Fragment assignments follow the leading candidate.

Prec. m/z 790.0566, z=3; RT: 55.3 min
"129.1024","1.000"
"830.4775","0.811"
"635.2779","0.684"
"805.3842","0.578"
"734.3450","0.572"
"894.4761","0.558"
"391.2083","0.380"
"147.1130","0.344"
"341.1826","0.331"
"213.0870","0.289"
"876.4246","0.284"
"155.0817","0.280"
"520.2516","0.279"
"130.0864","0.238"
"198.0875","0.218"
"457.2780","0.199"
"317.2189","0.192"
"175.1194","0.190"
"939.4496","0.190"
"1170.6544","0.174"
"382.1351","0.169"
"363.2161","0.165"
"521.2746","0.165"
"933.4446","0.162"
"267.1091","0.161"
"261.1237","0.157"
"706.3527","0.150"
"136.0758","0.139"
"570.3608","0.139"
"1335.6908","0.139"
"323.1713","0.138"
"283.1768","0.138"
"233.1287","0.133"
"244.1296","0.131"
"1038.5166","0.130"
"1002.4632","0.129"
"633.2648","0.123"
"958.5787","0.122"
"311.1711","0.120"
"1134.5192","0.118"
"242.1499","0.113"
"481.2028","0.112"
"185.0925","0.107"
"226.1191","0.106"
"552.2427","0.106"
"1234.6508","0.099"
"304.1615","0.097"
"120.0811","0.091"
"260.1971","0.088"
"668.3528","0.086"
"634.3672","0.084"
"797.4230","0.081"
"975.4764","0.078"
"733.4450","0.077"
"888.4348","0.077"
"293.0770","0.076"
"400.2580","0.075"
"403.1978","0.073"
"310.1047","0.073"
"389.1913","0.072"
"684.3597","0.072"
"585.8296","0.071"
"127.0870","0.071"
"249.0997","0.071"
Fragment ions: y(1) +K = 147.1130, y(2) +L = 260.1971, y(3) +G = 317.2189, y(5) +GM(ox) = 521.2746, y(7) +YL = 797.4230, y(8) +P = 894.4761, y(11) +PDK = 1234.6508, b(2) +(+26)-AG = 155.0817, b(4) +VH = 391.2083, b(5) +E = 520.2516, b(6) +D = 635.2779, b(7) +V = 734.3450, b(8) +A = 805.3842, b(8)++ = 403.1978, b(9) +A = 876.4246, b(10) +G = 933.4446, b(12) +SN = 1134.5192, y(1)-H2O = 129.1024, y(1)-NH3 = 130.0864, y(4)-CH4SO = 400.2580, y(5)-CH4SO = 457.2780, y(6)-CH4SO = 570.3608, y(8)-CH4SO = 830.4775, y(9)-CH4SO = 958.5787, y(11)-CH4SO = 1170.6544, b(11)-H2O = 1002.4632, a(2) = 127.0870, a(4) = 363.2161, a(7) = 706.3527, internal-PD-CO = 185.0925, internal-PD = 213.0870, internal-PY-CO = 233.1287, internal-VAA = 242.1499, internal-DK = 244.1296, internal-HE-H2O = 249.0997, internal-PY = 261.1237, internal-HE = 267.1091, internal-PDK = 341.1826, internal-HED = 382.1351, internal-VHED = 481.2028, Imm-Y = 136.0758
Best hit: (+26)-AGVHEDVAAGSNPDKPYLGM(ox)GLK (0.90)
PTMs: an acetaldehyde adduct on the N-terminus and oxidation on M20 | Calculated mass: 2367.1529 Da | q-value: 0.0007 | Taxon: Treponema denticola | Stretches of unproven order: A1-G2, V3-H4, S11-N12, P13-K15, Y17-L18, G19-M20

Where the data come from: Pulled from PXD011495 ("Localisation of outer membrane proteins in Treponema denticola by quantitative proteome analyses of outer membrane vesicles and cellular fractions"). Sample species: Treponema denticola ATCC 35405. The protease used was trypsin. Acquired on Q Exactive with HCD.